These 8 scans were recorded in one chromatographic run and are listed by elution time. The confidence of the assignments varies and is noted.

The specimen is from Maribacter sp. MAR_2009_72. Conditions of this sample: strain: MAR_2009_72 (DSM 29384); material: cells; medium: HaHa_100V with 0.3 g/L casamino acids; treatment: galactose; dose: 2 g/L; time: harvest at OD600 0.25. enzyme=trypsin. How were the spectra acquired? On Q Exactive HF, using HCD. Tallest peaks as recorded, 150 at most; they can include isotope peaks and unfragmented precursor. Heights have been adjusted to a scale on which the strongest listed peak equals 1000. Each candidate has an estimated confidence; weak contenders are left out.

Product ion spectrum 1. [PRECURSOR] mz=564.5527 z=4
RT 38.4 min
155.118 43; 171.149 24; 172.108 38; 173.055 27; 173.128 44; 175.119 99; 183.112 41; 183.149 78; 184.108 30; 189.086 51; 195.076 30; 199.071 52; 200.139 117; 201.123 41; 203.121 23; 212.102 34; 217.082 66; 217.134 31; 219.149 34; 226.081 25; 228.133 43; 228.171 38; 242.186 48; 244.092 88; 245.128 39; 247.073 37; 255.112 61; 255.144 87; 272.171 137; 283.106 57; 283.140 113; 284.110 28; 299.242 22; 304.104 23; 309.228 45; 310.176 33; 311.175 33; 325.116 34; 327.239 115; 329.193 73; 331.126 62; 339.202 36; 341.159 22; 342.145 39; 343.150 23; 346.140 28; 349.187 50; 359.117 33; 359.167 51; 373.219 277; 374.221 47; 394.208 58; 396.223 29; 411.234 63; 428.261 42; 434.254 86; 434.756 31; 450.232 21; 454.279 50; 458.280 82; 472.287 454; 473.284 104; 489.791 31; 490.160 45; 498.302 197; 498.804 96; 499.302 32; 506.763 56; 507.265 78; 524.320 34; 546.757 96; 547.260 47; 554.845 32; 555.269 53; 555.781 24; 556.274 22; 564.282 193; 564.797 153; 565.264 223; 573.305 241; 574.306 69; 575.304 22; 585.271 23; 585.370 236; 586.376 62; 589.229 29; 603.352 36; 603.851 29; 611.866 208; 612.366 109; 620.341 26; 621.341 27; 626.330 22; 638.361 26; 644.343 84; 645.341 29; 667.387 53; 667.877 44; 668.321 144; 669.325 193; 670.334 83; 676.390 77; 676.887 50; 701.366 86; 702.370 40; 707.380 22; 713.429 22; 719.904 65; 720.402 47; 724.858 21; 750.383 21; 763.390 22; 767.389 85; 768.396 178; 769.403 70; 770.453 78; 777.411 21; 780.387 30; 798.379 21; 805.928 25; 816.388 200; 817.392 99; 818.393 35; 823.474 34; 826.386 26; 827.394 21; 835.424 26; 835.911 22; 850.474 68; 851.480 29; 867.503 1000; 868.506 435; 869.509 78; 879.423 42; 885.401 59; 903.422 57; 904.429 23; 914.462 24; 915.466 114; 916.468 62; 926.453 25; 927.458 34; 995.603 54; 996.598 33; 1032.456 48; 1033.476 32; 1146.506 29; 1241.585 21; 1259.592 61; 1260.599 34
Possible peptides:
1) KVVMDAGDSENLKPGQIVTPR picked at isotope +1, almost certain, 99%
Bond coverage: 19 of 20
Matched peaks: 155.118 = b3-H2O²⁺; 173.055 = int(GD); 173.128 = int(VT-CO); 175.119 = y1; 183.112 = int(VT-H2O); 189.086 = int(SE-CO); 199.071 = int(SE-H2O); 201.123 = int(VT); 217.082 = int(SE); 226.081 = int(EN-H2O); 228.133 = y4-NH3²⁺; 228.171 = b2; 242.186 = int(LK); 244.092 = int(EN); 247.073 = int(MD); 255.144 = y2-NH3; 272.171 = y2; 283.140 = int(PGQ); 299.242 = a3; 309.228 = b3-H2O; 327.239 = b3; 331.126 = int(SEN); 346.140 = int(VMD); 359.117 = int(DAGD); 373.219 = y3; 374.221 = y3 iso1; 396.223 = int(PGQI); 411.234 = int(KPGQ); 434.254 = y8²⁺; 434.756 = y8²⁺ iso1; 454.279 = y4-H2O; 458.280 = b4; 472.287 = y4; 489.791 = y9-NH3²⁺; 498.302 = y9²⁺; 498.804 = y9²⁺ iso1; 499.302 = y9²⁺ iso2; 554.845 = y10²⁺; 573.305 = b5; 574.306 = b5 iso1; 575.304 = b5 iso2; 585.370 = y5; 586.376 = y5 iso1; 603.352 = y11-NH3²⁺; 603.851 = y11-NH3²⁺ iso1; 611.866 = y11²⁺; 612.366 = y11²⁺ iso1; 626.330 = b6-H2O; 644.343 = b6; 645.341 = b6 iso1; 667.387 = y12-H2O²⁺; 667.877 = y12-NH3²⁺; 676.390 = y12²⁺; 676.887 = y12²⁺ iso1; 701.366 = b7; 702.370 = b7 iso1; 713.429 = y6; 719.904 = y13²⁺; 720.402 = y13²⁺ iso1; 770.453 = y7; 777.411 = y14²⁺; 798.379 = b8-H2O; 805.928 = y15²⁺; 816.388 = b8; 817.392 = b8 iso1; 818.393 = b8 iso2; 850.474 = y8-NH3; 851.480 = y8-NH3 iso1; 867.503 = y8; 868.506 = y8 iso1; 869.509 = y8 iso2; 903.422 = b9; 904.429 = b9 iso1; 995.603 = y9; 996.598 = y9 iso1; 1032.456 = b10; 1146.506 = b11; 1241.585 = b12-H2O; 1259.592 = b12; 1260.599 = b12 iso1

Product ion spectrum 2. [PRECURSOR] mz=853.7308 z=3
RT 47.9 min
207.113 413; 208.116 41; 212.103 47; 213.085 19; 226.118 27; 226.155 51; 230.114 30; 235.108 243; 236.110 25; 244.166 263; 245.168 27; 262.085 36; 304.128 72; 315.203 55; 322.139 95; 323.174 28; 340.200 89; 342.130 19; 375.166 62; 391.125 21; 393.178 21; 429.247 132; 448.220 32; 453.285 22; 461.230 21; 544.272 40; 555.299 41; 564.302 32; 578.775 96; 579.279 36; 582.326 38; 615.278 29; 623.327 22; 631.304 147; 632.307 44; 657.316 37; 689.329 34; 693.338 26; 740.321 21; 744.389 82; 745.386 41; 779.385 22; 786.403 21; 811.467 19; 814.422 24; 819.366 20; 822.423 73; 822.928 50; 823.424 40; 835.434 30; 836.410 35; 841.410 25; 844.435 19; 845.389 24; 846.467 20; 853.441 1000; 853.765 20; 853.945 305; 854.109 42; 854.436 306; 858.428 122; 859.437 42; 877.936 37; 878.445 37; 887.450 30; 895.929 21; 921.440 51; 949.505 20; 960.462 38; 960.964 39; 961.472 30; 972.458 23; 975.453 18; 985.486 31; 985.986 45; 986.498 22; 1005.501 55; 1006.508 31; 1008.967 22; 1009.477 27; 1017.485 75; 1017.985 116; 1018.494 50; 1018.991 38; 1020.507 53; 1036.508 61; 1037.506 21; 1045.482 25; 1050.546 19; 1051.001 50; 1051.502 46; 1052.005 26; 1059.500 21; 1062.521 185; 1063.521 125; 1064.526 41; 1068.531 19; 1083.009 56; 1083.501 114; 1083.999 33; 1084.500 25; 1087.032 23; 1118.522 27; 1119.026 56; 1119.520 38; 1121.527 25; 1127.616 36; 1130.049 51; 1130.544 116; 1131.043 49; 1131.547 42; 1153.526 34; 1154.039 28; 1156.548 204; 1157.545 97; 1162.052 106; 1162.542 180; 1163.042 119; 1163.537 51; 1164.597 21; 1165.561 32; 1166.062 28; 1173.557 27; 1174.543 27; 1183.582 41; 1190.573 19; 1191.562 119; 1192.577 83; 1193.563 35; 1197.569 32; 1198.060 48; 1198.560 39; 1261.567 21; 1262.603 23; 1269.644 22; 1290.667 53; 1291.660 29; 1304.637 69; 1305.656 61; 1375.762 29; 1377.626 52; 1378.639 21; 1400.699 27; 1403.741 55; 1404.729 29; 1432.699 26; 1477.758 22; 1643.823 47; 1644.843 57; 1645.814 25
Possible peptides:
1) YASAMNM(+15.99)EPNKLEGFNLSDNAPK picked at isotope +2, almost certain, 98%
Bond coverage: 18 of 22
Matched peaks: 207.113 = a2; 208.116 = a2 iso1; 212.103 = int(PN); 226.155 = y2-H2O; 230.114 = int(ASA); 235.108 = b2; 236.110 = b2 iso1; 244.166 = y2; 245.168 = y2 iso1; 262.085 = int(NM(+15.99)); 304.128 = b3-H2O; 315.203 = y3; 322.139 = b3; 340.200 = int(PNK); 375.166 = b4-H2O; 391.125 = int(NM(+15.99)E); 393.178 = b4; 429.247 = y4; 453.285 = int(PNKL); 544.272 = y5; 582.326 = int(PNKLE); 631.304 = y6; 632.307 = y6 iso1; 744.389 = y7; 745.386 = y7 iso1; 822.423 = y15²⁺; 822.928 = y15²⁺ iso1; 823.424 = y15²⁺ iso2; 841.410 = y8-NH3; 858.428 = y8; 859.437 = y8 iso1; 877.936 = y16-H2O²⁺; 878.445 = y16-H2O²⁺ iso1; 960.462 = y17²⁺; 960.964 = y17²⁺ iso1; 961.472 = y17²⁺ iso2; 985.486 = y18-CH4SO²⁺; 985.986 = y18-CH4SO²⁺ iso1; 1005.501 = y9; 1006.508 = y9 iso1; 1008.967 = y18-NH3²⁺; 1009.477 = y18-NH3²⁺ iso1; 1017.485 = y18²⁺; 1017.985 = y18²⁺ iso1; 1018.494 = y18²⁺ iso2; 1018.991 = y18²⁺ iso3; 1051.001 = y19-CH4SO²⁺; 1051.502 = y19-CH4SO²⁺ iso1; 1052.005 = y19-CH4SO²⁺ iso2; 1062.521 = y10; 1063.521 = y10 iso1; 1064.526 = y10 iso2; 1083.009 = y19²⁺; 1083.501 = y19²⁺ iso1; 1083.999 = y19²⁺ iso2; 1084.500 = y19²⁺ iso3; 1118.522 = y20²⁺; 1119.026 = y20²⁺ iso1; 1119.520 = y20²⁺ iso2; 1153.526 = y21-NH3²⁺; 1165.561 = y22-CH4SO²⁺; 1166.062 = y22-CH4SO²⁺ iso1; 1173.557 = y11-H2O; 1174.543 = y11-NH3; 1191.562 = y11; 1197.569 = y22²⁺; 1304.637 = y12; 1643.823 = y15

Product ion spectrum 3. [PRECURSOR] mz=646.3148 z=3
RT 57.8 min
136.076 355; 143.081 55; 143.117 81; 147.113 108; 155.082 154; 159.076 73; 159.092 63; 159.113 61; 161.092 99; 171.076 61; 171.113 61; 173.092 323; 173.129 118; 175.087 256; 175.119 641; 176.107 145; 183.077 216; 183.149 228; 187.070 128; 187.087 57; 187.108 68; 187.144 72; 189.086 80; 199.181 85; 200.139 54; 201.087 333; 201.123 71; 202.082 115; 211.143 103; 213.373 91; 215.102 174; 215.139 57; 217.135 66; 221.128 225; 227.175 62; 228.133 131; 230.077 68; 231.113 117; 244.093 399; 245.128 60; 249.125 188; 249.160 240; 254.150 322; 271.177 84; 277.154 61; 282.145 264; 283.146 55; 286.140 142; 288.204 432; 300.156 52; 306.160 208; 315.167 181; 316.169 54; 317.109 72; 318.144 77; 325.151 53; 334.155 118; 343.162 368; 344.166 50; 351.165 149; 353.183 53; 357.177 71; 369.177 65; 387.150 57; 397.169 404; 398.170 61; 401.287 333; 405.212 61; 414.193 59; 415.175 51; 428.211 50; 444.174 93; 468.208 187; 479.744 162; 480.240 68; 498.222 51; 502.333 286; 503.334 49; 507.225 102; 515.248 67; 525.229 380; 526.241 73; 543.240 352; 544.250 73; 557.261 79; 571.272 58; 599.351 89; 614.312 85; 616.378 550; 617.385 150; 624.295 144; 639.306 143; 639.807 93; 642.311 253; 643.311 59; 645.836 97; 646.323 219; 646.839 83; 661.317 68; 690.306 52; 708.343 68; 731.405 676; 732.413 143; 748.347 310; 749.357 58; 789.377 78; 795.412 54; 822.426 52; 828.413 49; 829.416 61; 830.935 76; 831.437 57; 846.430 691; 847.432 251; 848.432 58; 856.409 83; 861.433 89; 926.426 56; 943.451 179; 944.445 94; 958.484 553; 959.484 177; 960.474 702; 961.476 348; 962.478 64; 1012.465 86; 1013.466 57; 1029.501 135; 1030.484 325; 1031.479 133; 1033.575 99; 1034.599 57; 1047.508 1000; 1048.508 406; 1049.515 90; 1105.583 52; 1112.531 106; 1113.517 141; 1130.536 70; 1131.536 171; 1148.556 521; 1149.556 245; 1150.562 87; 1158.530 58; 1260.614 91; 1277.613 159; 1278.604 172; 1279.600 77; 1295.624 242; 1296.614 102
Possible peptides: unidentified

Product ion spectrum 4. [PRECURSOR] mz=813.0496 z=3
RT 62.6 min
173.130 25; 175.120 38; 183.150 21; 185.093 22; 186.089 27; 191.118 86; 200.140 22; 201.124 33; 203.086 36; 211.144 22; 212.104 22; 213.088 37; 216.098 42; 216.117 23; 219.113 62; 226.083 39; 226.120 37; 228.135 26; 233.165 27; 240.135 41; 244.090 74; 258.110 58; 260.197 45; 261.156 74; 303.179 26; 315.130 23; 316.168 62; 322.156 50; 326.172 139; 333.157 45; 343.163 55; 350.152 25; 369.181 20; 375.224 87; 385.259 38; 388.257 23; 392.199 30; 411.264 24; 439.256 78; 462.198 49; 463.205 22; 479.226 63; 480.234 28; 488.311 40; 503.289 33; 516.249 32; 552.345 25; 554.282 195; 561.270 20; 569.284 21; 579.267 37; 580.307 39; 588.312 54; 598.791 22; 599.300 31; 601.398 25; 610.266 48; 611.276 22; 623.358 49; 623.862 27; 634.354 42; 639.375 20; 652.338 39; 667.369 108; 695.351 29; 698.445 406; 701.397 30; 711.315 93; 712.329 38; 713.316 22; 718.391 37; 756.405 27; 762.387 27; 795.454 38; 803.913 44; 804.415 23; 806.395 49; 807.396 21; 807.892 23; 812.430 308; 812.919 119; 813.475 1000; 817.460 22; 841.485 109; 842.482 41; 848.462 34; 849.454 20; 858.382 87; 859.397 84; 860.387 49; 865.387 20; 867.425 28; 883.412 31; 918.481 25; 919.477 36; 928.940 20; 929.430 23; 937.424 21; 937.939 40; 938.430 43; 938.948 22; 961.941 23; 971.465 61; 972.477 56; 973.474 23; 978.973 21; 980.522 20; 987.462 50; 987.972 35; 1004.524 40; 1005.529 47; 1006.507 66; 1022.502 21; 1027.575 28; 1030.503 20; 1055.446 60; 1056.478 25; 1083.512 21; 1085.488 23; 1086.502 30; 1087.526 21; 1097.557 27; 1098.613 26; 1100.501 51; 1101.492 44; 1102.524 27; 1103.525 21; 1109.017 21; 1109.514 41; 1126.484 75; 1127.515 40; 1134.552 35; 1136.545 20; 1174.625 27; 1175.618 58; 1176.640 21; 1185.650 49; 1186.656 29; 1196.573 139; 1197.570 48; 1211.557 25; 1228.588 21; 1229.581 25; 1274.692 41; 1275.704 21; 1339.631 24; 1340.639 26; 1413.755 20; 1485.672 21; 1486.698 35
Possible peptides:
1) FANEVMEKEQQELFTMSMNK picked at isotope +3, highly likely, 95%
Bond coverage: 13 of 19
Matched peaks: 191.118 = a2; 219.113 = b2; 261.156 = y2; 333.157 = b3; 392.199 = y3; 462.198 = b4; 463.205 = b4 iso1; 479.226 = y4; 480.234 = y4 iso1; 561.270 = b5; 610.266 = y5; 711.315 = y6; 858.382 = y7; 937.424 = y15²⁺; 971.465 = y8; 1100.501 = y9; 1211.557 = y10-NH3; 1485.672 = y12

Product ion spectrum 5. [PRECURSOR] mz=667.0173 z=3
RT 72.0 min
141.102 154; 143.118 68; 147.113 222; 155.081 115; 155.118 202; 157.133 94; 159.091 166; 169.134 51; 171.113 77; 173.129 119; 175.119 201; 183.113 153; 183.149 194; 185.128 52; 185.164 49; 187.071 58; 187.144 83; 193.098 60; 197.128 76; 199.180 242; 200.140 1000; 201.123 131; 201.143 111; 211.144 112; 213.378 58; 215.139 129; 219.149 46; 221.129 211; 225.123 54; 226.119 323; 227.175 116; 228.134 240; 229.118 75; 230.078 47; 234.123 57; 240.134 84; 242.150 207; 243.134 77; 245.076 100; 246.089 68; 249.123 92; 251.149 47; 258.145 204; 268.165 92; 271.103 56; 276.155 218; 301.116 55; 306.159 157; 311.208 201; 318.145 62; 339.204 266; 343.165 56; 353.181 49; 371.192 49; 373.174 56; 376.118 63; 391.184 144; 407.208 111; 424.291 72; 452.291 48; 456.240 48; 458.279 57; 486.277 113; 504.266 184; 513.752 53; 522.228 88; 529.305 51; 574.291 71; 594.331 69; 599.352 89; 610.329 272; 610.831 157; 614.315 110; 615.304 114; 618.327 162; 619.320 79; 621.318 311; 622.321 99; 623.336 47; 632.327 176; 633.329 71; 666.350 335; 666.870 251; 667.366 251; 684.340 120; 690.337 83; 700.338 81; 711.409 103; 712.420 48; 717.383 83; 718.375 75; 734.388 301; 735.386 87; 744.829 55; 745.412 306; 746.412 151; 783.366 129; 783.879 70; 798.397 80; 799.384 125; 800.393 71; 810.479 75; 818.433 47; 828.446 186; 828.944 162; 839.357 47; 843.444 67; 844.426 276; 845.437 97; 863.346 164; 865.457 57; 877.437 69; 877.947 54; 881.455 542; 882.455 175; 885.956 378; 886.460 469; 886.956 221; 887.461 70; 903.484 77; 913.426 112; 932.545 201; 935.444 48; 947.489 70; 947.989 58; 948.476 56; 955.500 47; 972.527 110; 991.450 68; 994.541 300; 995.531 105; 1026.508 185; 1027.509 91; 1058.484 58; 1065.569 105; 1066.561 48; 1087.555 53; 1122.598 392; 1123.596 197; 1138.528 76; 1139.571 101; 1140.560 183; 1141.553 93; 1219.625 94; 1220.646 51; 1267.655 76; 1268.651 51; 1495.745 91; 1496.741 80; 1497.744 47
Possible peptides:
1) NIDARPMLDNLLQLDEK picked at isotope +1, almost certain, 99%
Bond coverage: 12 of 16
Matched peaks: 147.113 = y1; 200.140 = a2; 201.143 = a2 iso1; 228.134 = b2; 258.145 = y2-H2O; 276.155 = y2; 343.165 = b3; 373.174 = y3-H2O; 391.184 = y3; 456.240 = b8²⁺; 504.266 = y4; 513.752 = b9²⁺; 614.315 = y5-H2O; 615.304 = y5-NH3; 618.327 = b11-H2O²⁺; 632.327 = y5; 633.329 = y5 iso1; 684.340 = int(PMLDNL); 745.412 = y6; 746.412 = y6 iso1; 798.397 = b7; 828.446 = y14²⁺; 828.944 = y14²⁺ iso1; 877.437 = y15-NH3²⁺; 885.956 = y15²⁺; 886.460 = y15²⁺ iso1; 886.956 = y15²⁺ iso2; 887.461 = y15²⁺ iso3; 955.500 = y8-NH3; 972.527 = y8; 1026.508 = b9; 1027.509 = b9 iso1; 1087.555 = y9; 1140.560 = b10

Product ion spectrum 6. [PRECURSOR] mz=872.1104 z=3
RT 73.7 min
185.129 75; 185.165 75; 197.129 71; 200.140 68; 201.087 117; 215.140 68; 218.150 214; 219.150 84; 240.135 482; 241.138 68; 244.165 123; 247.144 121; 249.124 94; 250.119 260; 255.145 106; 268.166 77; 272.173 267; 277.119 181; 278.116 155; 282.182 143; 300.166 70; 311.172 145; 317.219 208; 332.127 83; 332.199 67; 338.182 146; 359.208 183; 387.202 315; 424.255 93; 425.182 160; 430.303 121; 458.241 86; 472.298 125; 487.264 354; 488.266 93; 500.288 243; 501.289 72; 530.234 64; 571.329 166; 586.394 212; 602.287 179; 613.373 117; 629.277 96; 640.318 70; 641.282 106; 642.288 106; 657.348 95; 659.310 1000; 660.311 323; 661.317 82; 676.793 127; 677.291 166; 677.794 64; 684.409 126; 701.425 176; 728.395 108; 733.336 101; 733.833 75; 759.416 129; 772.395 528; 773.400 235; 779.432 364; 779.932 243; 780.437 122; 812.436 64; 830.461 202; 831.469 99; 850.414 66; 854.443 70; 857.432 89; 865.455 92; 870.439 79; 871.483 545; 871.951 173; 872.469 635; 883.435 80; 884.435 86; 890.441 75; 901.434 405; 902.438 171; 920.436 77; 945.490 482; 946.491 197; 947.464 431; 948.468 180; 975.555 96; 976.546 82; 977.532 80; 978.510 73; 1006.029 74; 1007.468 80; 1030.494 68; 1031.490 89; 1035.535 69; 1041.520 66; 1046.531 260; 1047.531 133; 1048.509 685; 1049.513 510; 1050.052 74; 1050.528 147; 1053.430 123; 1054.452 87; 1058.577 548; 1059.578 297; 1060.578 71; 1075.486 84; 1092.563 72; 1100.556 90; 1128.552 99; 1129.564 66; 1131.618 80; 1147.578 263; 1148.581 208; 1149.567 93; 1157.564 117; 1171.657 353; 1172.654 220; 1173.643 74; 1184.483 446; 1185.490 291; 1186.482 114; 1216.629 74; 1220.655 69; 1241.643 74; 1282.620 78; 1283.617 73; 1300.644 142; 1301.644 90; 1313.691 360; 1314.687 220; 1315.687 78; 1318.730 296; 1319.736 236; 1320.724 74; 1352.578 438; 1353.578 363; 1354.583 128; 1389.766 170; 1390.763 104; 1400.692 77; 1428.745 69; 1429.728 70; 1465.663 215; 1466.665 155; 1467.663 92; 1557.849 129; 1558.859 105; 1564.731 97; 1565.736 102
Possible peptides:
1) EAMVNLITHYQPGIVGMQEVLDR picked at isotope +1, more likely than not, 80%
2) EAMVN(+0.98)LITHYQPGIVGMQEVLDR, less likely, 5%
Matched peaks (best match): 201.087 = b2; 332.127 = b3; 640.318 = b6-H2O; 657.348 = y12²⁺; 854.443 = b8-H2O; 890.441 = y7; 947.464 = y8; 948.468 = y8 iso1; 978.510 = y17²⁺; 1046.531 = y9; 1047.531 = y9 iso1; 1216.629 = y11; 1282.620 = b11-H2O; 1283.617 = b11-H2O iso1; 1300.644 = b11; 1301.644 = b11 iso1; 1313.691 = y12; 1314.687 = y12 iso1; 1315.687 = y12 iso2

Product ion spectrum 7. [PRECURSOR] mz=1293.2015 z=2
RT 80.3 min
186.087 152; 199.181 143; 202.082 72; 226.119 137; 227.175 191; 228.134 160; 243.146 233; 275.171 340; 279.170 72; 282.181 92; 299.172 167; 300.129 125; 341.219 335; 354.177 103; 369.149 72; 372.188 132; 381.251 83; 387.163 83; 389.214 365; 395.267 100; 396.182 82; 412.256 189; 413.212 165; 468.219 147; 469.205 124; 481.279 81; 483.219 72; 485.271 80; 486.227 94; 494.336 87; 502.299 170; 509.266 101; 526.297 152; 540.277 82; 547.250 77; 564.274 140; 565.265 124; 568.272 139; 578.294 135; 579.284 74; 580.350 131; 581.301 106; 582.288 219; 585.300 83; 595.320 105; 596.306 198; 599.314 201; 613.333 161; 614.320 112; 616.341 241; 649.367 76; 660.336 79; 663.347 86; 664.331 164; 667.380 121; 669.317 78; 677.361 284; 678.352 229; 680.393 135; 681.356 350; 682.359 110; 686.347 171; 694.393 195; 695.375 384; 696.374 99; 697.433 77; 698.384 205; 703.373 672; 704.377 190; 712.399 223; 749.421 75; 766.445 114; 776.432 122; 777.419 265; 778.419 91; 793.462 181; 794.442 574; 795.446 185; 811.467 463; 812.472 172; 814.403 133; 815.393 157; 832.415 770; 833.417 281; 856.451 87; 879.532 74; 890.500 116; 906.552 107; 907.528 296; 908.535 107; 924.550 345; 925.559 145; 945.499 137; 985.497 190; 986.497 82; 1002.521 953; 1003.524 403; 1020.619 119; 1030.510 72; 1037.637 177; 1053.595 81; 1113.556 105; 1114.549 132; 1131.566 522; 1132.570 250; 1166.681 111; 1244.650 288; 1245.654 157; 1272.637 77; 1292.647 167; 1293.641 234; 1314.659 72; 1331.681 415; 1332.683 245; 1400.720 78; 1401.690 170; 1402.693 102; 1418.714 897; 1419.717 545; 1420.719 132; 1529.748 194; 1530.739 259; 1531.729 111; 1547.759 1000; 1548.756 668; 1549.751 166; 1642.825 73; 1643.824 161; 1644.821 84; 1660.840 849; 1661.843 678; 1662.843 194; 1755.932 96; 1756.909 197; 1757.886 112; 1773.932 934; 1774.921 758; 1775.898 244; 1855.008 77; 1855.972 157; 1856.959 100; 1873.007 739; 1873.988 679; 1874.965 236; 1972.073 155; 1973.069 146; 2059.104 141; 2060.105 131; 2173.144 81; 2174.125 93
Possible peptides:
1) ILNANSVVLLESSLEGIESNLNKQ picked at isotope +1, almost certain, 99%
Bond coverage: 21 of 23
Matched peaks: 186.087 = int(NA); 199.181 = a2; 202.082 = int(NS); 227.175 = b2; 228.134 = int(LN); 243.146 = int(NK); 275.171 = y2; 299.172 = int(LNA); 300.129 = int(NAN); 341.219 = b3; 372.188 = y3-NH3; 387.163 = int(NANS); 389.214 = y3; 412.256 = b4; 413.212 = int(LNAN); 485.271 = y4-NH3; 502.299 = y4; 526.297 = b5; 595.320 = b6-H2O; 596.306 = b6-NH3; 599.314 = y5-NH3; 613.333 = b6; 616.341 = y5; 686.347 = y6-NH3; 694.393 = b7-H2O; 695.375 = b7-NH3; 696.374 = b7-NH3 iso1; 703.373 = y6; 704.377 = y6 iso1; 712.399 = b7; 793.462 = b8-H2O; 794.442 = b8-NH3; 795.446 = b8-NH3 iso1; 811.467 = b8; 812.472 = b8 iso1; 814.403 = y7-H2O; 815.393 = y7-NH3; 832.415 = y7; 833.417 = y7 iso1; 907.528 = b9-NH3; 908.535 = b9-NH3 iso1; 924.550 = b9; 925.559 = b9 iso1; 945.499 = y8; 985.497 = y9-NH3; 986.497 = y9-NH3 iso1; 1002.521 = y9; 1003.524 = y9 iso1; 1020.619 = b10-NH3; 1037.637 = b10; 1113.556 = y10-H2O; 1114.549 = y10-NH3; 1131.566 = y10; 1132.570 = y10 iso1; 1166.681 = b11; 1244.650 = y11; 1245.654 = y11 iso1; 1314.659 = y12-NH3; 1331.681 = y12; 1332.683 = y12 iso1; 1401.690 = y13-NH3; 1402.693 = y13-NH3 iso1; 1418.714 = y13; 1419.717 = y13 iso1; 1420.719 = y13 iso2; 1529.748 = y14-H2O; 1530.739 = y14-NH3; 1547.759 = y14; 1548.756 = y14 iso1; 1549.751 = y14 iso2; 1642.825 = y15-H2O; 1643.824 = y15-NH3; 1644.821 = y15-NH3 iso1; 1660.840 = y15; 1661.843 = y15 iso1; 1662.843 = y15 iso2; 1756.909 = y16-NH3; 1773.932 = y16; 1774.921 = y16 iso1; 1855.972 = y17-NH3; 1873.007 = y17; 1972.073 = y18; 1973.069 = y18 iso1; 2059.104 = y19; 2060.105 = y19 iso1; 2173.144 = y20

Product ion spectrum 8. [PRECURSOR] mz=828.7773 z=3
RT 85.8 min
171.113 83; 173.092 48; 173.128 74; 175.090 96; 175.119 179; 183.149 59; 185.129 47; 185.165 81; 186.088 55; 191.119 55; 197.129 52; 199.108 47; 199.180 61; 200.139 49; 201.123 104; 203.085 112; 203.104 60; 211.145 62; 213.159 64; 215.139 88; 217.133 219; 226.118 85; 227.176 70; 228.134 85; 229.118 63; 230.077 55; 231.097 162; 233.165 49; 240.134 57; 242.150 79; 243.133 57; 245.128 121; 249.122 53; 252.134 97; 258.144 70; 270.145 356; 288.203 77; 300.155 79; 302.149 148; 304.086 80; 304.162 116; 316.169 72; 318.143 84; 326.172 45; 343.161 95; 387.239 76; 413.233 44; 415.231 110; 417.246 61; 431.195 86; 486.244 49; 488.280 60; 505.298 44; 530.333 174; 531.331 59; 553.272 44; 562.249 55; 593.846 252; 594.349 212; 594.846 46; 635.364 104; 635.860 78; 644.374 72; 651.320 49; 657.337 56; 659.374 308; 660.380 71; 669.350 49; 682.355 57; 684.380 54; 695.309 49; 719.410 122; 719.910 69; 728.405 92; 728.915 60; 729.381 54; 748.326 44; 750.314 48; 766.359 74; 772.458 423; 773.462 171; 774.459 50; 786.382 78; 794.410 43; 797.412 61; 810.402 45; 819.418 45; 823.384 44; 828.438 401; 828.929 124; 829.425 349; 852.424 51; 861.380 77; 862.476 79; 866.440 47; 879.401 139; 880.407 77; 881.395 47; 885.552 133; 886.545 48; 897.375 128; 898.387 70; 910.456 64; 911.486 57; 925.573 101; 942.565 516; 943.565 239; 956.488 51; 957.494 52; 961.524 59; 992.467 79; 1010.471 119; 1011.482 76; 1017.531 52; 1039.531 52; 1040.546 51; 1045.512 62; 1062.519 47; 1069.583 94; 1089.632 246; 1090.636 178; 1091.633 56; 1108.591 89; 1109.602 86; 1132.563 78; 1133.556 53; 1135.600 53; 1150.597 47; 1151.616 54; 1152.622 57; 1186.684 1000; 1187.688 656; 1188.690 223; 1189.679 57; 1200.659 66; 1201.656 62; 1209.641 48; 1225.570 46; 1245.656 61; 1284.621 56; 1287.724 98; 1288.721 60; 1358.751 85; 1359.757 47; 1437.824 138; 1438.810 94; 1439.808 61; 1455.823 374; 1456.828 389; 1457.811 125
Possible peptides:
1) MALDM(+15.99)STFIPATPFGILELLER picked at isotope +3, highly likely, 90%
Bond coverage: 14 of 21
Matched peaks: 171.113 = int(GI); 173.092 = int(AT); 175.090 = a2; 175.119 = y1; 183.149 = int(IP-CO); 185.129 = int(AL); 199.108 = int(TP); 199.180 = int(IL-CO); 201.123 = int(LD-CO); 203.085 = b2; 211.145 = int(IP); 215.139 = int(LE-CO); 217.133 = int(PF-CO); 227.176 = int(IL); 229.118 = int(LD); 243.133 = int(LE); 245.128 = int(PF); 249.122 = int(TF); 252.134 = int(PAT-H2O); 270.145 = int(PAT); 300.155 = int(ALD); 302.149 = int(PFG); 304.162 = y2; 316.169 = b3; 415.231 = int(PFGI); 417.246 = y3; 431.195 = b4; 530.333 = y4; 593.846 = y10²⁺; 594.349 = y10²⁺ iso1; 594.846 = y10²⁺ iso2; 635.364 = y11-H2O²⁺; 635.860 = y11-H2O²⁺ iso1; 644.374 = y11²⁺; 659.374 = y5; 660.380 = y5 iso1; 719.410 = y13-H2O²⁺; 719.910 = y13-H2O²⁺ iso1; 772.458 = y6; 773.462 = y6 iso1; 774.459 = y6 iso2; 942.565 = y8; 943.565 = y8 iso1; 1017.531 = y18-NH3²⁺; 1089.632 = y9; 1090.636 = y9 iso1; 1091.633 = y9 iso2; 1186.684 = y10; 1187.688 = y10 iso1; 1188.690 = y10 iso2; 1287.724 = y11; 1288.721 = y11 iso1; 1437.824 = y13-H2O; 1455.823 = y13; 1456.828 = y13 iso1